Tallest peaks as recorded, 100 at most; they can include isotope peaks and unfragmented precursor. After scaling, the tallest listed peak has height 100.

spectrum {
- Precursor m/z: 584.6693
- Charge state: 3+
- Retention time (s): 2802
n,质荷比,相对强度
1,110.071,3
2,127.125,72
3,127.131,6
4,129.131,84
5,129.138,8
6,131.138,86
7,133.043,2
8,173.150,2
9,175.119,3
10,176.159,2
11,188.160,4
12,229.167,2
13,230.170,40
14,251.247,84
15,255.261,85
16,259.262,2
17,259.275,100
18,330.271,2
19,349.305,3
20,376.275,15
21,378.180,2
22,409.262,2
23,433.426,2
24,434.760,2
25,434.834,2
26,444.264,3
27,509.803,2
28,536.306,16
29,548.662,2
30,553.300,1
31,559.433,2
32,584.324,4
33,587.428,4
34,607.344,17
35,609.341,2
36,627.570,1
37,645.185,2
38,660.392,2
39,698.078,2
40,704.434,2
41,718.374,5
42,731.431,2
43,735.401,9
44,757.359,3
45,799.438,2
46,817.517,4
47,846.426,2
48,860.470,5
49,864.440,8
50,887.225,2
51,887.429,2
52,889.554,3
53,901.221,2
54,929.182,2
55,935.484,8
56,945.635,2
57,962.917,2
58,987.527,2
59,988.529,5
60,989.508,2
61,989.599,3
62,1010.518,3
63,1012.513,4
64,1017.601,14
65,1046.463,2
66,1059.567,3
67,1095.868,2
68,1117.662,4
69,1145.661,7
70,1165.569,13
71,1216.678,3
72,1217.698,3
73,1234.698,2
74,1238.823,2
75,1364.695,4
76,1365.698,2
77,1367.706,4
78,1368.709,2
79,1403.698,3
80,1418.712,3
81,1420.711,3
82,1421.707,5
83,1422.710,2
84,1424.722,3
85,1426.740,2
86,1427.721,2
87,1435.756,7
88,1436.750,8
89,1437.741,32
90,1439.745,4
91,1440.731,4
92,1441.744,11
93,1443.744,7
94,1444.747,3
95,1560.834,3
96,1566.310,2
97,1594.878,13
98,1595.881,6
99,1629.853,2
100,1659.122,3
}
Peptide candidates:
- [+229.1629]-K[+229.1629]TEAEQAC[+57.0215]K[+229.1629] - very strong
Modifications: a TMT 6/10/11-plex tag on the N-terminus, a TMT 6/10/11-plex tag on K1, carbamidomethylation on C8 and a TMT 6/10/11-plex tag on K9 | Theoretical neutral mass: 1750.9856 Da | Backbone bonds with an ion: 7 of 8 | Source protein: Uncharacterized protein (MGAL_10B026465, A0A8B6G8X2) | Residues: 252-260 | Protein's organism: Mytilus galloprovincialis | Order taken from the database: T2-E3
Fragment annotation: 131.138 is reporter, 129.131 is reporter, 127.125 is reporter, 230.170 is intact tag, 607.344 is y3, 536.306 is y2, 376.275 is y1, 1017.601 is b5, 1165.569 is y8, 735.401 is y4, 935.484 is y6, 864.440 is y5, 129.138 is reporter, 1145.661 is b6, 127.131 is reporter, 718.374 is y4-NH3, 817.517 is b3, 587.428 is b1, 1117.662 is a6, 989.599 is a5, 559.433 is a1, 409.262 is b3²⁺, 133.043 is imm. C(cam), 846.426 is y5-H2O

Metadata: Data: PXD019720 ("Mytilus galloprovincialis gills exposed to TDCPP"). Species: Mytilus galloprovincialis. The sample: run type: fraction series; material: gills; mixed conditions: control, solvent control (acetone) and TDCPP 10 µg/L at 7 and 28 days; extract: high pH reversed-phase peptide fraction; fraction: fraction 4. The peptides result from digestion with trypsin. Instrument for these spectra: LTQ Orbitrap Elite.